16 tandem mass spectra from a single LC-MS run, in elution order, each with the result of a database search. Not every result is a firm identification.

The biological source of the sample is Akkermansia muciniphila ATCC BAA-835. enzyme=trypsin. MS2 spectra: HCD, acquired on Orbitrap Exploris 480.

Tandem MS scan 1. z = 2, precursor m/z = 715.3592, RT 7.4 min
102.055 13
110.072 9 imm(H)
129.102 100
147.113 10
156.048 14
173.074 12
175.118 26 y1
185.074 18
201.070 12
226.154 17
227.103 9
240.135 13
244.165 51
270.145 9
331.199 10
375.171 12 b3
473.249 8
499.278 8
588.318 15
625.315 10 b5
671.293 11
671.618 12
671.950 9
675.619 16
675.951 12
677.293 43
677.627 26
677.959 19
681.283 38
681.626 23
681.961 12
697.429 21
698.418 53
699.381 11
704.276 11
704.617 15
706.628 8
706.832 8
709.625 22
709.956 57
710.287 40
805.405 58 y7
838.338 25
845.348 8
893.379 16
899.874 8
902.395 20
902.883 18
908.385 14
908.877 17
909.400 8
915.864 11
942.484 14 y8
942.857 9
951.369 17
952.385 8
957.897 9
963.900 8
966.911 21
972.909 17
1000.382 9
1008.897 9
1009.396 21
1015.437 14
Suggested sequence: TC(pam)VLHPASHTHR, 0.30

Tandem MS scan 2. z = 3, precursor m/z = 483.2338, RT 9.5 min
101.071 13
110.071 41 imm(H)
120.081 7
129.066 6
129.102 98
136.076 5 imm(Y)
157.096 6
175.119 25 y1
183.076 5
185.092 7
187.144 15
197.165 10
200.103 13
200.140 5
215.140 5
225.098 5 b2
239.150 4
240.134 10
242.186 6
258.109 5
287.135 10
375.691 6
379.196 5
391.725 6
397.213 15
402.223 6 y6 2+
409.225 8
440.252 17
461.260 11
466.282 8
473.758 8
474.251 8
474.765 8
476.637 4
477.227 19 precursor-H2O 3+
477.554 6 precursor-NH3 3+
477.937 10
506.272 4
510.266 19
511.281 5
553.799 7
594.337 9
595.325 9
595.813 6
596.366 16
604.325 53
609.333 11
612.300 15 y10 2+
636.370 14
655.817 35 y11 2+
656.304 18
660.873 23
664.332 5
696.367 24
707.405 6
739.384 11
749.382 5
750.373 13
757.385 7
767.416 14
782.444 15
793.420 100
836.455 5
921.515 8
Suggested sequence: HSGYAENAC(pam)LRR, 0.35

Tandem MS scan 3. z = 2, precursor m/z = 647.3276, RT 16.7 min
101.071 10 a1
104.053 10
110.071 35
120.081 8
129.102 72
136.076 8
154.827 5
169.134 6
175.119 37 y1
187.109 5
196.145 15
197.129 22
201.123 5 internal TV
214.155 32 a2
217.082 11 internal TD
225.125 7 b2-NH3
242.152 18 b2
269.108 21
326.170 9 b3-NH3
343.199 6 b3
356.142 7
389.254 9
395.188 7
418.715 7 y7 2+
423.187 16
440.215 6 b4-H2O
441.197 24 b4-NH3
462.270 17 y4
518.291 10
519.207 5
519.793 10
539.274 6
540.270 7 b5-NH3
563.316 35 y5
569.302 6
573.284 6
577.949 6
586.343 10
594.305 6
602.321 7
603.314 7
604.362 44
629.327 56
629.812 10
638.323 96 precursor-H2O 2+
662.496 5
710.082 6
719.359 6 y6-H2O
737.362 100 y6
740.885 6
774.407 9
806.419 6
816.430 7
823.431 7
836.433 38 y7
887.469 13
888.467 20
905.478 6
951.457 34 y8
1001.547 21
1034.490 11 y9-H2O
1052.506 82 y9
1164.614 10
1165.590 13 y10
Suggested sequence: QLTDVC(pam)TSTVR, 0.90
Modified residues: propionamide on C6 | Error: +0.9 ppm | Explained intensity: 53%

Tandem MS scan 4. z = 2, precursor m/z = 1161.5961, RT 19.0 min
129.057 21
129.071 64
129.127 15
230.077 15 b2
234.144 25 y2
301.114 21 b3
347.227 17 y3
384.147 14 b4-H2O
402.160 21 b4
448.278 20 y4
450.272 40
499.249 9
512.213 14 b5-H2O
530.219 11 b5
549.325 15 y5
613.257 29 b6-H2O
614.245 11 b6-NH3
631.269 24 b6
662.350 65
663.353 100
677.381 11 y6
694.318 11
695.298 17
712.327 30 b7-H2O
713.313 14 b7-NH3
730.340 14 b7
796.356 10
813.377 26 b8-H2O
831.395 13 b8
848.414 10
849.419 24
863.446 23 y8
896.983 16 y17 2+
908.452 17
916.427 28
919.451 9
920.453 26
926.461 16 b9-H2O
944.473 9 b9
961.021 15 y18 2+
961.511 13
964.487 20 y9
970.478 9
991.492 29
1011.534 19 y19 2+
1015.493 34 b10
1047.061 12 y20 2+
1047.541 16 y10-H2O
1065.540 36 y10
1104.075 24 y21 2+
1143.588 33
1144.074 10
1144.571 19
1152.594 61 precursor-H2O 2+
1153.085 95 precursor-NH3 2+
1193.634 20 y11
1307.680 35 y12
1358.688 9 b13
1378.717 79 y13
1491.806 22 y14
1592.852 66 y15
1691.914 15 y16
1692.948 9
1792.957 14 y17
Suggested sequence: DNATQTVTIANKTTGEQTTLSK, 0.99
Modified residues: none | Error: +2.8 ppm | Explained intensity: 63%

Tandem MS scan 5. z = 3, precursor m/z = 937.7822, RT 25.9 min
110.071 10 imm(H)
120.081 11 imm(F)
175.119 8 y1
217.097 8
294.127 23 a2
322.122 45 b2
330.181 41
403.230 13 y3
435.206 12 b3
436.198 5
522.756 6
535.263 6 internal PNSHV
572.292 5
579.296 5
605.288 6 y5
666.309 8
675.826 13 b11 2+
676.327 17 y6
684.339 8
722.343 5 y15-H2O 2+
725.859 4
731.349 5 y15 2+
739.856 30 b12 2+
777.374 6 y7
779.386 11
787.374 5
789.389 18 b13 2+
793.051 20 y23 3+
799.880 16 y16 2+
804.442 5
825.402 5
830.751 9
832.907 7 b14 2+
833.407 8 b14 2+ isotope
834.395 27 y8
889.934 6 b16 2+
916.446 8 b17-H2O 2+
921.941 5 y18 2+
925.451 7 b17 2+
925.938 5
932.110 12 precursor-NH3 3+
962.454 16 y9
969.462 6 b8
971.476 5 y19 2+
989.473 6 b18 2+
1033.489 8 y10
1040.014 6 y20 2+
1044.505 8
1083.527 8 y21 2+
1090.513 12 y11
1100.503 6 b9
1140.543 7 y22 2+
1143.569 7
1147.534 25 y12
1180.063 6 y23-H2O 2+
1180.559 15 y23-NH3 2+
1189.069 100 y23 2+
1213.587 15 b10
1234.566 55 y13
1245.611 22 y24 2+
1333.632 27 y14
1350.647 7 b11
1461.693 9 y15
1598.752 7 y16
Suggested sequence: FC(pam)LPNSHVMIHQVSGGAQGTASDVER, 0.75

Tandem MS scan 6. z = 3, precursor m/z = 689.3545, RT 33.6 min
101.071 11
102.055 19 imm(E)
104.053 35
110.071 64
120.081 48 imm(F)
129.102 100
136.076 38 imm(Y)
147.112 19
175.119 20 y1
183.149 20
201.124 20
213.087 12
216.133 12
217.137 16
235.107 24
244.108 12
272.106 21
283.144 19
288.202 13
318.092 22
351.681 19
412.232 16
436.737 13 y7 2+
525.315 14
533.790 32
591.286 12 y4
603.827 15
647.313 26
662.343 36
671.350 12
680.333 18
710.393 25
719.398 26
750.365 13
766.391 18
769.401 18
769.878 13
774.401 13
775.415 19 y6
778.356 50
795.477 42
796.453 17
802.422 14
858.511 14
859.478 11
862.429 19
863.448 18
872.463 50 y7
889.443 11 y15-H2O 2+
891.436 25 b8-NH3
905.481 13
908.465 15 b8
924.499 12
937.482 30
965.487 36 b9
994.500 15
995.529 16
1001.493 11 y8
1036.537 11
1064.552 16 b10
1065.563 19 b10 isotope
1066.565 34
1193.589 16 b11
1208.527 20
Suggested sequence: VAVRGFYDGVEPIATWER at M+1, 0.90
Modified residues: none | Explained intensity: 26%

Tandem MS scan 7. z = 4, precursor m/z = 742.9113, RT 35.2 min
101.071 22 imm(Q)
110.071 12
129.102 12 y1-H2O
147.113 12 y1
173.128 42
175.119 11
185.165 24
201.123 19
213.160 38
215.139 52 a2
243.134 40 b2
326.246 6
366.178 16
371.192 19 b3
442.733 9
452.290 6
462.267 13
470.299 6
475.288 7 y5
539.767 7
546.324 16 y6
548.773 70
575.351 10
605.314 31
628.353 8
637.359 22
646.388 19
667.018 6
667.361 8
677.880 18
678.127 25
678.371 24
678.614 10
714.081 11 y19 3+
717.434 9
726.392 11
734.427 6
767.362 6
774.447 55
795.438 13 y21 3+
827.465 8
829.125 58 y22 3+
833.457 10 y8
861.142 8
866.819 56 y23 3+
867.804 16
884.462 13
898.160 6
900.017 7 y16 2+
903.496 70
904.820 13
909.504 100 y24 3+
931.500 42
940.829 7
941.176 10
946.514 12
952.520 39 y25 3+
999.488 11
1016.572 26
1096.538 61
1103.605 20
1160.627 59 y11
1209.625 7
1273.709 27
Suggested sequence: LEQLTEDLLDRTRKPVLDC(pam)IAASGLK, 0.35

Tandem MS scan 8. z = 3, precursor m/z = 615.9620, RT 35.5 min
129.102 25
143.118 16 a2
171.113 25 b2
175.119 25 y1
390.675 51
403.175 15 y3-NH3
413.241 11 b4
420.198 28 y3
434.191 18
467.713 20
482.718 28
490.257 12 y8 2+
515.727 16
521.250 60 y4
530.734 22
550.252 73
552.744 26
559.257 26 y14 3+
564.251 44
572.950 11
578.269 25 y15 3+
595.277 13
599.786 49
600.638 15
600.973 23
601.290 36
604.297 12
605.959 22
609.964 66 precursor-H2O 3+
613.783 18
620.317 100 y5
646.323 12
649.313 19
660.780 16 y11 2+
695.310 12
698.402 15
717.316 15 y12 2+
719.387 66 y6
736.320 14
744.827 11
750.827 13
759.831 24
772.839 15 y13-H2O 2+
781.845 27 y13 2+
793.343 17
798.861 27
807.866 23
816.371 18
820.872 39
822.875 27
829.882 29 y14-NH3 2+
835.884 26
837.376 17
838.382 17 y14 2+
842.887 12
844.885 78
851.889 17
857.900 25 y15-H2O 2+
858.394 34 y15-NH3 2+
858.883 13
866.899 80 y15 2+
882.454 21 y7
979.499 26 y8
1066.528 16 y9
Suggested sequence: IGIEITDSPYVVTNMR with a calcium ion in place of two protons (+37.947 Da); the site is not settled, 0.90

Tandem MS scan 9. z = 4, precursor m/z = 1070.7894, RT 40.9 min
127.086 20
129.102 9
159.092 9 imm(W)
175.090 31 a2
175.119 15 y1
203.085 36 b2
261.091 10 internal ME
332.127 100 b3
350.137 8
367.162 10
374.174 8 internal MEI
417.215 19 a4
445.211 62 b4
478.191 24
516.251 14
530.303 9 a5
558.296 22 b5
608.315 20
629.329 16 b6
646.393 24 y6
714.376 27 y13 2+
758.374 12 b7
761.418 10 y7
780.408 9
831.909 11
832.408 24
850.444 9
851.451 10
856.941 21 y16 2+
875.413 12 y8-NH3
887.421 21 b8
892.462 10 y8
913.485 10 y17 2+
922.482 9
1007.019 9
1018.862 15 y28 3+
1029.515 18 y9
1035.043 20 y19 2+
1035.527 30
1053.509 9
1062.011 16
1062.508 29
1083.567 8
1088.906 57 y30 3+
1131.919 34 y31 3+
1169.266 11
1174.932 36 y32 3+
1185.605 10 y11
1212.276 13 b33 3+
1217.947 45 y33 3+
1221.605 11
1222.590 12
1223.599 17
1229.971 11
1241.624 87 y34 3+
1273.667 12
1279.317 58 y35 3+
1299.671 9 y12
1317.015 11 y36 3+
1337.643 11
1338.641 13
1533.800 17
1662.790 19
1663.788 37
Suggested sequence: AMEILAEEEPLPRGPYAGC(pam)IGWLGLDKNGVHMDSGITIR, 0.60

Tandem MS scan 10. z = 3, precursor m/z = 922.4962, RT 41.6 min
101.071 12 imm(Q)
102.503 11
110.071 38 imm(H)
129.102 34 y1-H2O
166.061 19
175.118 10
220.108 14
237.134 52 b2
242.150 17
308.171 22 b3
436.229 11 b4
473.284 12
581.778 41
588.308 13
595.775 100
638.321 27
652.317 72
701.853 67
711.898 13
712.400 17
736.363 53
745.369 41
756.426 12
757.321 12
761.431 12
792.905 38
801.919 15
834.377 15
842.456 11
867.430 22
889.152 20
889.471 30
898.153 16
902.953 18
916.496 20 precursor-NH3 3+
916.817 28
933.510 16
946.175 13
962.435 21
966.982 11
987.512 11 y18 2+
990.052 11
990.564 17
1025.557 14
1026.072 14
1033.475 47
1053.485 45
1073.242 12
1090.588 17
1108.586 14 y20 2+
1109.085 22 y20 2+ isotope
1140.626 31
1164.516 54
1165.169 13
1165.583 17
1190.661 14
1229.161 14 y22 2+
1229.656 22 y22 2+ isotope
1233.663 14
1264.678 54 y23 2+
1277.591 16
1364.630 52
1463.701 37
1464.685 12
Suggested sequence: VHAQLLEALRNGTLDENMLDSAILK at M+1, 0.60

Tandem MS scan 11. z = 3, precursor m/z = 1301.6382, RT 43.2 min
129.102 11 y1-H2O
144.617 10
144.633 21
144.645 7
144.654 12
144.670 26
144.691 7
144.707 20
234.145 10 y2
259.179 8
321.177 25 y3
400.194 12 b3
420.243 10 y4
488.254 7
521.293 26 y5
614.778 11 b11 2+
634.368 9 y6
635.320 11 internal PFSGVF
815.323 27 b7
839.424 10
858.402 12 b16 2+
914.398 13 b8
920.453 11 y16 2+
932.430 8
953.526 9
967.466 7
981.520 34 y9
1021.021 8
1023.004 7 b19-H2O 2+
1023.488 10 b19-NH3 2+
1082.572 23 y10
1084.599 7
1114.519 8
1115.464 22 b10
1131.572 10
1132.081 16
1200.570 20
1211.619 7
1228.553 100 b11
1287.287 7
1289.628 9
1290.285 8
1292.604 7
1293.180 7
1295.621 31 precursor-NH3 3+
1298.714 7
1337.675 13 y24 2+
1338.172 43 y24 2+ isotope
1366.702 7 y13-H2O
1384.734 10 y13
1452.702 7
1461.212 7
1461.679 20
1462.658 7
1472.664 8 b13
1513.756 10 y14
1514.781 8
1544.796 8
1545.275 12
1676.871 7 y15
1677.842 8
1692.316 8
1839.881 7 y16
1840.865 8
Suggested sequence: RQDNGEDVSNIPFSGVFSIYYESSKTPSYITVSSK at M+1, 0.99
Modified residues: none | Explained intensity: 59%

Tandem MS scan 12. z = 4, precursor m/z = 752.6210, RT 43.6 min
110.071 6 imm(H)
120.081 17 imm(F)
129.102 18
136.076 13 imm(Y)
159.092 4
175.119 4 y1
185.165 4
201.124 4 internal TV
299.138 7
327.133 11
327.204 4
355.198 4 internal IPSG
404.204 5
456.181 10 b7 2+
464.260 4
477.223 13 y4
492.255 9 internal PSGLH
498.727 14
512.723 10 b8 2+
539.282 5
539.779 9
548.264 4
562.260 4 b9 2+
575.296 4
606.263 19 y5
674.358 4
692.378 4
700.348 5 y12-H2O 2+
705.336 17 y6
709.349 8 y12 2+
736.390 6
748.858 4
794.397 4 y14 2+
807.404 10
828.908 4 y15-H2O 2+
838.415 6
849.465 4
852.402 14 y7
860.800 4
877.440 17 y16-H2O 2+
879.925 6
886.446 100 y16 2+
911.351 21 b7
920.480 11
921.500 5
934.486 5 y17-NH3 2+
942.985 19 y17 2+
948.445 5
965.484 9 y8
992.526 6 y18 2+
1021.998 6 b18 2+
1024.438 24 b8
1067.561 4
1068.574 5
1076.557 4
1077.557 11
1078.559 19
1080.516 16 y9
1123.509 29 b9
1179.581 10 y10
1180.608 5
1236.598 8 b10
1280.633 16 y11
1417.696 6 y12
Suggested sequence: YKQDSC(pam)DIVIPSGLHTVDIFVENMGR, 0.65

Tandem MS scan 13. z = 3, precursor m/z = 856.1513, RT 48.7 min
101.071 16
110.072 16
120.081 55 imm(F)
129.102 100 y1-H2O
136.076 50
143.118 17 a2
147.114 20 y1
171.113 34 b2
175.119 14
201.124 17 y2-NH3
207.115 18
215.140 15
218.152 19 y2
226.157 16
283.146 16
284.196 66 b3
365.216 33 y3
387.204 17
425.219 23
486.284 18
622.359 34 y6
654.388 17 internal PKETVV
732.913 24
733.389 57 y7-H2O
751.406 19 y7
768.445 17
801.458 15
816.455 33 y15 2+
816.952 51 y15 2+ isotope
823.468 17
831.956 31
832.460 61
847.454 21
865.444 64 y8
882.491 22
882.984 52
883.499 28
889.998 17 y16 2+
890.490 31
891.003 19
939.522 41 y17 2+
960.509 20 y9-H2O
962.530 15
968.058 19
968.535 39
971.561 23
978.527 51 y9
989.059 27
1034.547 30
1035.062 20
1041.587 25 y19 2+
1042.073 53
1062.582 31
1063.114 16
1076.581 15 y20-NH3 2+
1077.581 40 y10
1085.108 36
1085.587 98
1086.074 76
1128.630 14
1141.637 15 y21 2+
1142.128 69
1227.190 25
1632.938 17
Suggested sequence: LGILSFGVFPKETVVLNEGSIFAK at M+1, 0.99
Modified residues: none | Explained intensity: 42%

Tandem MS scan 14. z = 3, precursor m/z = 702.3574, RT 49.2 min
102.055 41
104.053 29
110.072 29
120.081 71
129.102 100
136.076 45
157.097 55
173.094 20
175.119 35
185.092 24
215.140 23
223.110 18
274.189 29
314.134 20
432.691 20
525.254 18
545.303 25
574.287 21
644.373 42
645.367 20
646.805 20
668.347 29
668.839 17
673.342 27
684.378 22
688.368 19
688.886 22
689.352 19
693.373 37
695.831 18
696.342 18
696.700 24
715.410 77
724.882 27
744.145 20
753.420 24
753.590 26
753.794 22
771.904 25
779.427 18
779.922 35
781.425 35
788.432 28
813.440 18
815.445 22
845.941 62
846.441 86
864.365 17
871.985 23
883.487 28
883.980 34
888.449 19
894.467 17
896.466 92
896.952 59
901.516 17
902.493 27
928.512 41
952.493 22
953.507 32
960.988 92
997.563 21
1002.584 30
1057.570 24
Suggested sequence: unassigned

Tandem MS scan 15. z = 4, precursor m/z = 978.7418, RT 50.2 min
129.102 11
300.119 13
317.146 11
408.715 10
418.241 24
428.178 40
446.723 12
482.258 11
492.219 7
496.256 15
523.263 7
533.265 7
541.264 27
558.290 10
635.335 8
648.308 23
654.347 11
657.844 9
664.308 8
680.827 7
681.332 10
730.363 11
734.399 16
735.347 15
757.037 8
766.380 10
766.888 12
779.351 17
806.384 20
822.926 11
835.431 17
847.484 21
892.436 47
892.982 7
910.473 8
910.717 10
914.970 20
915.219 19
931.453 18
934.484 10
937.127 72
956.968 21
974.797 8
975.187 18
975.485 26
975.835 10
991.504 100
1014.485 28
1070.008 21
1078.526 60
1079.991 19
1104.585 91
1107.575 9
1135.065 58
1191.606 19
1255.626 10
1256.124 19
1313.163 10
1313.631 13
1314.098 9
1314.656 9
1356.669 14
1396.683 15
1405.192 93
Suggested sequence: no peptide assigned

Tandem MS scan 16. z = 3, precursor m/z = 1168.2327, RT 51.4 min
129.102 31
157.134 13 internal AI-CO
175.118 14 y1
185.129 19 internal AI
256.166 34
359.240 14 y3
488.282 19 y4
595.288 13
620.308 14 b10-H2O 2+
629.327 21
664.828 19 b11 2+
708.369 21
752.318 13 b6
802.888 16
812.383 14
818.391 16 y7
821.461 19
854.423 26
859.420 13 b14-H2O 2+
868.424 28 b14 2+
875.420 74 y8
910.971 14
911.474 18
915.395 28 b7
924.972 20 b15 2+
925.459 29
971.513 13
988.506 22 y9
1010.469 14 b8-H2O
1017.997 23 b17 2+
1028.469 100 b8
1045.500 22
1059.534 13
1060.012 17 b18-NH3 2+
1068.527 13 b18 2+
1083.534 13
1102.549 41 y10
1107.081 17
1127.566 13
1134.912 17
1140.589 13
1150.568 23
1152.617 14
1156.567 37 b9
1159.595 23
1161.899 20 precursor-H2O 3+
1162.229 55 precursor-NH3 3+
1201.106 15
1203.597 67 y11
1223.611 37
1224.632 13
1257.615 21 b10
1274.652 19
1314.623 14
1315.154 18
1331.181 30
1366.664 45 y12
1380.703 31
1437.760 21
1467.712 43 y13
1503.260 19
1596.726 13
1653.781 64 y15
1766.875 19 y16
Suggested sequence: EYRDSTYLKTAMYLLGETYTNLGNTDEAIR at M+1, 0.99
Modified residues: none | Explained intensity: 58%